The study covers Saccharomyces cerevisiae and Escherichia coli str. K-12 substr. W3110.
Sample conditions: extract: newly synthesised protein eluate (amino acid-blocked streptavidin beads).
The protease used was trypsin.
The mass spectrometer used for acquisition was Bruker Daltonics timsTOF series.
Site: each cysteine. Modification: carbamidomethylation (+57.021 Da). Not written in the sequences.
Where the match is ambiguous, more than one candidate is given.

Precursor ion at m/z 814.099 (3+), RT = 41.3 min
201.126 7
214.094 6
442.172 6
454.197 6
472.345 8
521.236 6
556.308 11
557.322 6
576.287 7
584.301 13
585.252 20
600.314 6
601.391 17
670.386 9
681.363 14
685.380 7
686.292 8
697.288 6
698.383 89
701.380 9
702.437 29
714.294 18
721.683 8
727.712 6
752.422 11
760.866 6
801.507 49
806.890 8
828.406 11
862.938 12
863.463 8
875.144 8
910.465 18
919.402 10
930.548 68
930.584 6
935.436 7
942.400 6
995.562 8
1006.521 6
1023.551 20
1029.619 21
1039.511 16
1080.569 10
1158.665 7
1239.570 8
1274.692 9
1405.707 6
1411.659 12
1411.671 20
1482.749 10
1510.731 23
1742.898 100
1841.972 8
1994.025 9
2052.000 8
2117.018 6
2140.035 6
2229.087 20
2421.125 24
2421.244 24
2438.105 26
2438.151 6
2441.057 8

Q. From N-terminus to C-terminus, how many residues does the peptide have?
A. It contains 23 residues.

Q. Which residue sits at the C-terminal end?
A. K, that is, lysine.

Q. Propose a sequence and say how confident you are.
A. AAKDVNVPDIGSDEVEVTEILVK
ID confidence: 0.99

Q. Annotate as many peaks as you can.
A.
mz,ion
1742.90,y16
698.38,b7
930.55,y8
801.51,y7
702.44,y6
1510.73,b15
1029.62,y9
585.25,int(PDIGSD)
1411.67,b14
1023.55,b10
910.47,b9
601.39,y5
681.36,b7-NH3
584.30,b12²⁺
862.94,y16-H2O²⁺
1080.57,b11
1482.75,a15
670.39,a7
472.35,y4
1841.97,y17
1158.67,y10
1006.52,b10-NH3

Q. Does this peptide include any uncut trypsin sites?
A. 1 found, after K3.

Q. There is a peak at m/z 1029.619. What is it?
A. Peak at m/z 1029.619, assigned y9: the last 9 residues (VEVTEILVK), charge 1+.